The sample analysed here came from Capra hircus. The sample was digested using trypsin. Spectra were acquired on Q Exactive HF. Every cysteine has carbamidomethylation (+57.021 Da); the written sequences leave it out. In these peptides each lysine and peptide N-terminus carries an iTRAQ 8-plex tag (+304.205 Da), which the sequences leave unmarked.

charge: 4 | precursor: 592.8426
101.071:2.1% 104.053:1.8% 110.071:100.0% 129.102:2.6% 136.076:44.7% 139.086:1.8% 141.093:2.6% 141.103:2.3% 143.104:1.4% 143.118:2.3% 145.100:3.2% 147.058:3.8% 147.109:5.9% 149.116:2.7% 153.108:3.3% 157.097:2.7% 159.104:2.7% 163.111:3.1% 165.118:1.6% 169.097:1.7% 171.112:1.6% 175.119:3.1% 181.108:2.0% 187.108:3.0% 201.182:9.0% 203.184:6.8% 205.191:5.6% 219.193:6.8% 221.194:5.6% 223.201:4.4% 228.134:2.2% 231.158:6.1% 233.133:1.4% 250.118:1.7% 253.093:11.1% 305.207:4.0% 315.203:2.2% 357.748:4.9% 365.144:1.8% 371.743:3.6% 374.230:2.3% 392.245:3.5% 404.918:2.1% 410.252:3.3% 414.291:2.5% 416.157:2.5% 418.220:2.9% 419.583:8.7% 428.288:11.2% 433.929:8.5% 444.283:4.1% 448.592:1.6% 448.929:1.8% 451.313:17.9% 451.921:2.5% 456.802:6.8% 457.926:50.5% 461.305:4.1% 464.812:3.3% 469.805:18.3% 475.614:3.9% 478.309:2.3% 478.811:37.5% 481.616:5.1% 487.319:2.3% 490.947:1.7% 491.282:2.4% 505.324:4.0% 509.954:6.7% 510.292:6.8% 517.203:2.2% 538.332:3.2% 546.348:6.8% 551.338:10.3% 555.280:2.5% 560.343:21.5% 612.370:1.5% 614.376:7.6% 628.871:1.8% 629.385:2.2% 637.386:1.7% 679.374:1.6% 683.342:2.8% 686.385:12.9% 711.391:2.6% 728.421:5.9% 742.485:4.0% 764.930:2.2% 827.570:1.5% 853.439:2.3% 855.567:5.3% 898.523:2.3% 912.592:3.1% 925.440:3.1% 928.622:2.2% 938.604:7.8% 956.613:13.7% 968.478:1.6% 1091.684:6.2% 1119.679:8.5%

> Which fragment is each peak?
110.071 imm(H)
457.926 b9+++
136.076 imm(Y)
478.811 b6++
560.343 b7++
469.805 b6-H2O++
451.313 y1+
956.613 b6+
686.385 b9++
428.288 b5++
253.093 int(HD)
551.338 b7-H2O++
419.583 b8+++
1119.679 b7+
938.604 b6-H2O+
614.376 y2+
510.292 b11+++ M+1
509.954 b11+++
1091.684 a7+
231.158 b1++
728.421 y3+
855.567 b5+
461.305 b1+
742.485 b4+
371.743 b4++
157.097 int(VG)
129.102 int(VG-CO)
711.391 y3-NH3+
416.157 int(YHD)
491.282 int(ILTY)
898.523 y5+
141.103 int(PA-CO)
143.118 int(GL-CO)
228.134 int(LN)
517.203 int(TYHD)
315.203 b3++
928.622 a6+
628.871 b8++
169.097 int(PA)
490.947 b10+++
171.112 int(GL)
612.370 b3-NH3+
827.570 a5+

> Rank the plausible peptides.
RPAILTYHDVGLNYK [firm, 99%]

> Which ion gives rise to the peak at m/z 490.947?
m/z 490.947 is due to b10+++, that is, the first 10 residues (RPAILTYHDV), charge 3+.

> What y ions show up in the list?
y1, y2, y3 and y5.

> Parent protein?
Protein NDRG2 (NDRG2, A0A8C2RU67), residues 62 to 76.

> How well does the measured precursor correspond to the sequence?
From the calculated m/z, 592.8454, an error of -4.7 ppm follows.